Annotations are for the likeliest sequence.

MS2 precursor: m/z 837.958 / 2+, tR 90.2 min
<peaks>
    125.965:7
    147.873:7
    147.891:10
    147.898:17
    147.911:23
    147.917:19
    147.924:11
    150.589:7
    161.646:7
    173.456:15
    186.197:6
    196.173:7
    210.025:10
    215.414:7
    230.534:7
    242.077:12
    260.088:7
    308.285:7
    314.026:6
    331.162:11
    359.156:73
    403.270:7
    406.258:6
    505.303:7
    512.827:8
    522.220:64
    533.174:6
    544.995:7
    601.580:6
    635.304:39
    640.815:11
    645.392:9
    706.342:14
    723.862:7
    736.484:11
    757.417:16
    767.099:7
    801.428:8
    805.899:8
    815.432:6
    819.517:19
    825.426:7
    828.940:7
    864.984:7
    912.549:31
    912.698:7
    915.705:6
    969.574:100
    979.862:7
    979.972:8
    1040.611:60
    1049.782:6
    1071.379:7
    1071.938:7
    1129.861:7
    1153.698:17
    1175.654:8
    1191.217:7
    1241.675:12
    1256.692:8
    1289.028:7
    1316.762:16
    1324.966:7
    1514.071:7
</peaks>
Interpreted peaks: y7+ 645.392, y10+ 912.549, y11+ 969.574, y12+ 1040.611, y13+ 1153.698, y14+ 1316.762, b2+ 260.088, b3+ 359.156, b4+ 522.220, b5+ 635.304, b6+ 706.342, b2-H2O+ 242.077, a3+ 331.162
Proposed peptide: [Carbamyl]-SEVYLAGPAVAAATAIK
Match confidence: tentative, 40%

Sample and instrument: Organism: Dehalococcoides mccartyi CBDB1. Urea lysis with freeze/thaw and sonication, DTT/IAA, trypsin digestion, C18 desalting; acetyl-lysine peptides enriched with PTMScan antibody beads; nanoLC C18 100 min gradient, Orbitrap Fusion or Q Exactive HF, HCD data-dependent acquisition. Experimental condition: strain: CBDB1; material: cells; medium: carbonate-buffered synthetic medium with acetate, hydrogen and 1,2,3-trichlorobenzene. Digestion of the proteins employed trypsin.